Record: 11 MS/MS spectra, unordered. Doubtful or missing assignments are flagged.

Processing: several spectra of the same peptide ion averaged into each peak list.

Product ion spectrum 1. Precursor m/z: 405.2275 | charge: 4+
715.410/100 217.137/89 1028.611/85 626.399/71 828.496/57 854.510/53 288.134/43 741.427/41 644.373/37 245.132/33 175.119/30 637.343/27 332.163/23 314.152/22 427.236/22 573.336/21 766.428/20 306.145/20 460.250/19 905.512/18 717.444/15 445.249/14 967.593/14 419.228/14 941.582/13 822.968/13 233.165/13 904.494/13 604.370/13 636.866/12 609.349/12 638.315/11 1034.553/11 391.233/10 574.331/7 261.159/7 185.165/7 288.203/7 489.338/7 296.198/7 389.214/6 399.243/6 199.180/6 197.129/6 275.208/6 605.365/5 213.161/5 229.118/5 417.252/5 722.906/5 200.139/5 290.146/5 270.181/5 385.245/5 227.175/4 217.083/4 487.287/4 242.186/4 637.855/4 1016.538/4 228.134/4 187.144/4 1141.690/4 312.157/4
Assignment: EISM[Oxidation]ISLIAALAVDR, 0.99
Modifications: oxidation on M4
Chemical formula: C70H124N18O23S
Share of listed intensity explained: 34%
Residues whose order the peaks leave open: E1-M4
Peaks accounted for: y1 = 175.119; y2 = 290.146; b3-H2O = 312.157; int(SLIA) = 385.245; y3 = 389.214; y4 = 460.250; y5 = 573.336; y5 isotope = 574.331; y6 = 644.373; y7 = 715.410; y8 = 828.496; y9 = 941.582; y10 = 1028.611; y11 = 1141.690

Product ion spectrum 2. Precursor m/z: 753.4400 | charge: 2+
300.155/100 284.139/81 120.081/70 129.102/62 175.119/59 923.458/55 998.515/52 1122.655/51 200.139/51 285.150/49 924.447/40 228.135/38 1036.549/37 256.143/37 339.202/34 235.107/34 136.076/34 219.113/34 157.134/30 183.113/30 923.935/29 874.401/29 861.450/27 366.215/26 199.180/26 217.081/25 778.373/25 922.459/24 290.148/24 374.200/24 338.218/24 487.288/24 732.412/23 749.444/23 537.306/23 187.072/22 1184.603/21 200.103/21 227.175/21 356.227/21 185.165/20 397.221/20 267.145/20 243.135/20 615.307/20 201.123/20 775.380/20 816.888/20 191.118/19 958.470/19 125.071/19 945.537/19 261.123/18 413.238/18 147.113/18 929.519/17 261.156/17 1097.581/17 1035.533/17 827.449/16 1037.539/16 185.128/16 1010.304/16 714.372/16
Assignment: QVGVPYIIVFLN[Oxidation]K, 0.99
Modifications: oxidation on N12
Chemical formula: C73H116N16O18
Share of listed intensity explained: 27%
Residues whose order the peaks leave open: Q1-V2, P5-I7, I8-V9, F10-N12
Peaks accounted for: Imm-F = 120.081; y1-H2O = 129.102; Imm-Y = 136.076; y1 = 147.113; a2 = 200.139; b2 = 228.135; b3-H2O = 267.145; b3 = 285.150; b4-H2O = 366.215; int(PYII) = 487.288; y4 = 537.306; y6-NH3 = 732.412; y6 = 749.444; y9 = 1122.655

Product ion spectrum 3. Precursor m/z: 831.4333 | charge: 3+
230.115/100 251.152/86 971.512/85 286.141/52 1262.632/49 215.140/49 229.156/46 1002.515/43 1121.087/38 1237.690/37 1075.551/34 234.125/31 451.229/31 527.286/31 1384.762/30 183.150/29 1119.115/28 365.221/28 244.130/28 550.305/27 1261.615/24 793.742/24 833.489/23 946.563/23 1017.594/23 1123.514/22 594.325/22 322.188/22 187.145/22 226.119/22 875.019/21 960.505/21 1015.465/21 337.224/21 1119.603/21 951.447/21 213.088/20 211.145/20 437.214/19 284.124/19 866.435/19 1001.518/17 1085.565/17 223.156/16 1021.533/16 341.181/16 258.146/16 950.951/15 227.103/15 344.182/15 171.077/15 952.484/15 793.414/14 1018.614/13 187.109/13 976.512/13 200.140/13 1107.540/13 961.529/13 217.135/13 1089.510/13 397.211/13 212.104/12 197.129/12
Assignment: IHAEVPLSEMF[Deamidated]GYATQLRSLTK, 0.90
Modifications: deamidation on F11
Chemical formula: C112H178N28O34S
Share of listed intensity explained: 24%
Residues whose order the peaks leave open: P6-E9, G12-Y13, T15-K22
Peaks accounted for: a2 = 223.156; b4^2+ = 226.119; b2 = 251.152; b3 = 322.188; int(AEVP) = 397.211; int(HAEV) = 437.214; b4 = 451.229; b5 = 550.305; y21^3+ = 793.742; y8 = 946.563; b9 = 976.512; y9 = 1017.594; y9 isotope = 1018.614; y18^2+ = 1021.533; b10 = 1107.540; y11 = 1237.690

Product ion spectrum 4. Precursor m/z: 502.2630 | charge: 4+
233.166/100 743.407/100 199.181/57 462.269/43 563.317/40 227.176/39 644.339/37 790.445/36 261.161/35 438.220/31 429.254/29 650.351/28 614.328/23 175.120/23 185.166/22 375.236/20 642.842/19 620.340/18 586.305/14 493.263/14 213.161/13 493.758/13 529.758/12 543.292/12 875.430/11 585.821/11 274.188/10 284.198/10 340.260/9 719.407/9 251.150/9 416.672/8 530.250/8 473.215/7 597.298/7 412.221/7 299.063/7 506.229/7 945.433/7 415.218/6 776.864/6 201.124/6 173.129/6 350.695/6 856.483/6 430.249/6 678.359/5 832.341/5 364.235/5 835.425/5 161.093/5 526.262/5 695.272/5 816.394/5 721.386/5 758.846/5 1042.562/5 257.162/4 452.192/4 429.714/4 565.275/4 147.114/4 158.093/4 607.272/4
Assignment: ILILHADHEQ[Deamidated]NASTSTVR, 0.95; or ILILHADHEQN[Deamidated]ASTSTVR, 0.05
Modifications: deamidation on Q10
Chemical formula: C85H140N26O30
Share of listed intensity explained: 31%
Residues whose order the peaks leave open: L4-E9
Peaks accounted for, taking the likeliest candidate: y1-NH3 = 158.093; y1 = 175.120; a2 = 199.181; b2 = 227.176; y2-NH3 = 257.162; y2 = 274.188; b3 = 340.260; int(ILH) = 364.235; y3 = 375.236; y4 = 462.269; y5 = 563.317; b10^2+ = 586.305; y11-NH3^2+ = 607.272; y6 = 650.351; y7 = 721.386; y8 = 835.425; b9 = 1042.562

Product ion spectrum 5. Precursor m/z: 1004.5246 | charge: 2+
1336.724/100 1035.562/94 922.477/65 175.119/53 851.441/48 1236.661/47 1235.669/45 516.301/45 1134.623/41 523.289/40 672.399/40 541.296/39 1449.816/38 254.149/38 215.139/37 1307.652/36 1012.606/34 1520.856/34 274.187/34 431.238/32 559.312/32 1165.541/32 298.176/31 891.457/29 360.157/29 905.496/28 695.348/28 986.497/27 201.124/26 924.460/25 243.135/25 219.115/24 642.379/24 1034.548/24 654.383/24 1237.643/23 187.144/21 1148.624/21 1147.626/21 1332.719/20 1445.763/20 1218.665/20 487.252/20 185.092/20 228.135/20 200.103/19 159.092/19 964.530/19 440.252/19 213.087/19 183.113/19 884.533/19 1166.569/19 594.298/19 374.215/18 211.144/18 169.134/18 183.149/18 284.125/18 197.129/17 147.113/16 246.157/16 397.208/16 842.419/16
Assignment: LSAFEQNALEGMLDTLKK, 0.90
Modifications: none
Chemical formula: C88H146N22O29S
Share of listed intensity explained: 16%
Residues whose order the peaks leave open: L1-S2, A3-Q6, G11-K17
Peaks accounted for: y1 = 147.113; b2-H2O = 183.113; b2 = 201.124; b3-H2O = 254.149; y8 = 905.496; b17-H2O^2+ = 922.477; y9 = 1034.548; y10 = 1147.626; y10 isotope = 1148.624; y11 = 1218.665; y12 = 1332.719

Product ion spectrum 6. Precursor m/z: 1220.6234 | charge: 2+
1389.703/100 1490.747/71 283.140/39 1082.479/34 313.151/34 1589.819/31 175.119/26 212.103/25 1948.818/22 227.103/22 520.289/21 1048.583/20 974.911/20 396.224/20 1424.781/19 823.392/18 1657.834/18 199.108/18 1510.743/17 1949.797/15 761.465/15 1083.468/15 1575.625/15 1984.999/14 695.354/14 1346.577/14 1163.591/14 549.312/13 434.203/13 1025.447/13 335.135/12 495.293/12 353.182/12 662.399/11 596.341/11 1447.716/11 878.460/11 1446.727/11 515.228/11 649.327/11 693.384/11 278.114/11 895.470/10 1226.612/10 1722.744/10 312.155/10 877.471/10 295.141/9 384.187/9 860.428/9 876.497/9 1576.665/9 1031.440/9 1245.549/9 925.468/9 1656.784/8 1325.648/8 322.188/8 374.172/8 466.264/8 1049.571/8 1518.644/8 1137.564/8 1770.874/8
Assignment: QQILADLF[Deamidated]GQVTEAYIEPTFR, 0.90
Modifications: deamidation on F8
Chemical formula: C112H170N26O35
Share of listed intensity explained: 13%
Residues whose order the peaks leave open: Q1-F8, G9-Q10, T12-A14, Y15-I16, P18-T19
Peaks accounted for: y1 = 175.119; y2 = 322.188; b3-NH3 = 353.182; b4-NH3 = 466.264; y4 = 520.289; y5 = 649.327; y15-H2O^2+ = 877.471; y7 = 925.468; y10 = 1226.612; y11 = 1325.648; y13 = 1510.743

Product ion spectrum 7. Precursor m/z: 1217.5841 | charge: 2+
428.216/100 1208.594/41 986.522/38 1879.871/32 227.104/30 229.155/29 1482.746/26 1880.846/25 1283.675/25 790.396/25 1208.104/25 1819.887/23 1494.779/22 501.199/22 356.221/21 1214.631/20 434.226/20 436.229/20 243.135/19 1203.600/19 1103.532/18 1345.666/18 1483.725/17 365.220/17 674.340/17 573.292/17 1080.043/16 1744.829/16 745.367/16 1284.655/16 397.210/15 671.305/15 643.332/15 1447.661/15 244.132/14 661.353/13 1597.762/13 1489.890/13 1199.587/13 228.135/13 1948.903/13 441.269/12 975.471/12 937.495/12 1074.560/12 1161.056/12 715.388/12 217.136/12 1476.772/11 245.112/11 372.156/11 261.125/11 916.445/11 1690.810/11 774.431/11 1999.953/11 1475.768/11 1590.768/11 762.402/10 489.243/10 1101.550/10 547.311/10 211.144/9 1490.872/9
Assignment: INTGVGF[Deamidated]FDHMLDQIATHGGFR, 0.99
Modifications: deamidation on F7
Chemical formula: C109H160N30O32S
Share of listed intensity explained: 33%
Residues whose order the peaks leave open: T3-F7, Q14-A16, G19-R22
Peaks accounted for: b2 = 228.135; int(DQIA) = 428.216; y4 = 436.229; y5 = 573.292; y6 = 674.340; y9 = 986.522; y10 = 1101.550; y21^2+ = 1161.056; parent-H2O^2+ = 1208.594; y11 = 1214.631; y12 = 1345.666; y13 = 1482.746; y13 isotope = 1483.725; y14 = 1597.762; y15 = 1744.829

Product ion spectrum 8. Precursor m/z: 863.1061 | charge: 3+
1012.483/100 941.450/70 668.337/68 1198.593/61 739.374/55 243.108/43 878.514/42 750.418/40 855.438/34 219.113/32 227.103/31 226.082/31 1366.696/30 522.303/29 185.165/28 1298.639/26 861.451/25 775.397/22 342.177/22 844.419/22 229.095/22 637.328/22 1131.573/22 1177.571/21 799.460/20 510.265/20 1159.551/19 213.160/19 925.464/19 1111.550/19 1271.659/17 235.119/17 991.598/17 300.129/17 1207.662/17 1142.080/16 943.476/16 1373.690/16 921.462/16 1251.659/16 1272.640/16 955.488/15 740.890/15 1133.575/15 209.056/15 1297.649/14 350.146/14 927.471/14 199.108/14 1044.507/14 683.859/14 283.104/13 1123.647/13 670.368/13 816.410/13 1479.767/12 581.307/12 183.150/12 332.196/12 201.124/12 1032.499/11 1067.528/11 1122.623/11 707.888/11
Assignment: FAIADSGLSVSELVSVAW[Oxidation]ASASTFR, 0.99
Modifications: oxidation on W18
Chemical formula: C116H179N29O38
Share of listed intensity explained: 39%
Residues whose order the peaks leave open: F1-A2, A4-L8, S9-E12, S22-R25
Peaks accounted for: b2 = 219.113; b3 = 332.196; y4 = 510.265; y5 = 581.307; y6 = 668.337; y7 = 739.374; b8 = 775.397; b9-H2O = 844.419; y8 = 941.450; b10-H2O = 943.476; y9 = 1012.483; y10 = 1111.550; b12-H2O = 1159.551; b12 = 1177.571; y11 = 1198.593; b13-H2O = 1272.640; y12 = 1297.649

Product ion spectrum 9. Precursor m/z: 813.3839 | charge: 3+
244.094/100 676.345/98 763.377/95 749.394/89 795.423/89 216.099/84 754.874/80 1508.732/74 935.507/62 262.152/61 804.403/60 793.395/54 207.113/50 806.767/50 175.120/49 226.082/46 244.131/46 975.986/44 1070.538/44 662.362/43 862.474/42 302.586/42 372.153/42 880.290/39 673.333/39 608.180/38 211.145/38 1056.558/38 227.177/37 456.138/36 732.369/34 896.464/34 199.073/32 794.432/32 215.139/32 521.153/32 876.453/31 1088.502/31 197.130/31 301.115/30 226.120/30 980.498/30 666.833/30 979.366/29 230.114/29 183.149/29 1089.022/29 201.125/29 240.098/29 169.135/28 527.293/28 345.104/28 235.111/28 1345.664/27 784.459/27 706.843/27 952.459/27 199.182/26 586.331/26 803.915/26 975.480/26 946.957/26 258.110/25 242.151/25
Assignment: NEQDGGDLVY[Oxidation]FQGHISPGVYAR, 0.90
Modifications: oxidation on Y10
Chemical formula: C107H156N30O36
Share of listed intensity explained: 25%
Residues whose order the peaks leave open: N1-E2, D4-Q12, G13-H14, P17-A21
Peaks accounted for: y1 = 175.120; a2 = 216.099; b2-H2O = 226.082; b2 = 244.094; int(QDG) = 301.115; int(DGGD) = 345.104; b3 = 372.153; y6 = 662.362; y7-NH3 = 732.369; y7 = 749.394; y8 = 862.474; y10 = 1056.558; b20-NH3^2+ = 1088.502; y20-H2O^2+ = 1089.022

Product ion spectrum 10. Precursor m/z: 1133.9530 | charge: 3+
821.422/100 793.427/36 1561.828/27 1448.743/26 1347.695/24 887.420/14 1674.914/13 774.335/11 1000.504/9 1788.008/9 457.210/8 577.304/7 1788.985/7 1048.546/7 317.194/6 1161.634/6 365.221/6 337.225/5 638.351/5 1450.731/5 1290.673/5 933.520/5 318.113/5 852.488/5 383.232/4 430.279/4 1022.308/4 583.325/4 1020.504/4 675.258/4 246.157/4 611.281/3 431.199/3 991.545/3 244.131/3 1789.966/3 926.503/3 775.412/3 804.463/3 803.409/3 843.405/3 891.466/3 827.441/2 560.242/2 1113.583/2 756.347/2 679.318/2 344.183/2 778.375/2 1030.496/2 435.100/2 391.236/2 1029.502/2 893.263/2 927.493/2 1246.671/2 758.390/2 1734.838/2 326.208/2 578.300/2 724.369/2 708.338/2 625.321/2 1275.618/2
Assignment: LLAQKLK[Formyl]DM[Oxidation]ALEDVLIITGELDENLFLAAR, 0.30; or LLAQK[Formyl]LKDM[Oxidation]ALEDVLIITGELDENLFLAAR, 0.30; or [Formyl]-LLAQKLKDM[Oxidation]ALEDVLIITGELDENLFLAAR, 0.30
Peaks accounted for, taking the likeliest candidate: y2 = 246.157; y3 = 317.194; y4 = 430.279; y8 = 933.520; y9 = 1048.546; y10 = 1161.634; y11 = 1290.673; y12 = 1347.695; y13 = 1448.743; y14 = 1561.828; y15 = 1674.914; y16 = 1788.008; y16 isotope = 1788.985; y16 2nd isotope = 1789.966

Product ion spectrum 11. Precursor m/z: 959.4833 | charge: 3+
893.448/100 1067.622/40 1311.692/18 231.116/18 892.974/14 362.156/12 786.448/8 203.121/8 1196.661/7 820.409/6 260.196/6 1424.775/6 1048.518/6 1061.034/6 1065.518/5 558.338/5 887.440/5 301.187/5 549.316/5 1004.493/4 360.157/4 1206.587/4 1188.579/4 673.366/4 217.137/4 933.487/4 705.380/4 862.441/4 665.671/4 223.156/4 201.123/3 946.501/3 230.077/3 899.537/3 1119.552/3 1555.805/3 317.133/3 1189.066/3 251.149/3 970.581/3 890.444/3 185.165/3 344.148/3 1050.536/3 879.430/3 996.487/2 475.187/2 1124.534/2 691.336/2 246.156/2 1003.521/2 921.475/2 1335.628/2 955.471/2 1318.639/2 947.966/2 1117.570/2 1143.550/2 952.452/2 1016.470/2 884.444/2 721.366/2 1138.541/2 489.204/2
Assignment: MDPNTQFLKVM[Oxidation]MIDEPAILDQAIAR, 0.55; or M[Oxidation]DPNTQFLKVMMIDEPAILDQAIAR, 0.25; or MDPNTQFLKVMM[Oxidation]IDEPAILDQAIAR, 0.10
Peaks accounted for, taking the likeliest candidate: y2 = 246.156; int(MID) = 360.157; int(MIDE) = 489.204; y5 = 558.338; y6 = 673.366; y7 = 786.448; y8 = 899.537; y9 = 970.581; y10 = 1067.622; y11 = 1196.661; y12 = 1311.692; y13 = 1424.775; y14 = 1555.805

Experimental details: Sample origin: Escherichia coli. Fragmentation was carried out by HCD.